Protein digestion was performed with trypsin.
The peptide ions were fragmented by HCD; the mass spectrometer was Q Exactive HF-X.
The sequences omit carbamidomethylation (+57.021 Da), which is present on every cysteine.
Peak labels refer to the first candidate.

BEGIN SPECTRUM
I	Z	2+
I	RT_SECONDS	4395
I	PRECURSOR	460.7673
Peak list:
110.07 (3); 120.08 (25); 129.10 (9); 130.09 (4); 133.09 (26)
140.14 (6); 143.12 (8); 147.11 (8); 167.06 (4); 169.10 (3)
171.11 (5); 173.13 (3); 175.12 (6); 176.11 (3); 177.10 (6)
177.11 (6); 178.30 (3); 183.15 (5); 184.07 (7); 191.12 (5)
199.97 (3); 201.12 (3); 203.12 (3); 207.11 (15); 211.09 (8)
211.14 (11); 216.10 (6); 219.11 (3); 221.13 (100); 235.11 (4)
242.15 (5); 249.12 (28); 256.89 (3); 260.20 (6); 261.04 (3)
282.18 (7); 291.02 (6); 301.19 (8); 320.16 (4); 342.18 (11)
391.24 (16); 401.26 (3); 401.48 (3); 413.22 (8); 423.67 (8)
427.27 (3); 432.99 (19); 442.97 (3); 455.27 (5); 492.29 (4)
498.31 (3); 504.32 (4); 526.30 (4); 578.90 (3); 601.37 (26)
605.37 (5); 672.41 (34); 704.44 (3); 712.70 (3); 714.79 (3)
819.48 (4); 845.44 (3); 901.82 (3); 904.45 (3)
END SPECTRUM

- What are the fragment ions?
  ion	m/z
y1 +K	147.11
y2 +L	260.20
y3 +M	391.24
y4 +I	504.32
y5 +P	601.37
y5 2+	301.19
y6 +A	672.41
y7 +F	819.48
b2 +TF	249.12
b3 +A	320.16
y1-H2O	129.10
y1-NH3	130.09
a2	221.13
internal AP	169.10
internal PI-CO	183.15
internal FA-CO	191.12
internal PI	211.14
internal FA	219.11
internal API	282.18
internal PIM	342.18
internal APIM	413.22
internal PIML	455.27
imm(F)	120.08

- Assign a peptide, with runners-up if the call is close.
    TFAPIMLK (prob. 0.99)

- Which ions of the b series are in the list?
  b2 and b3.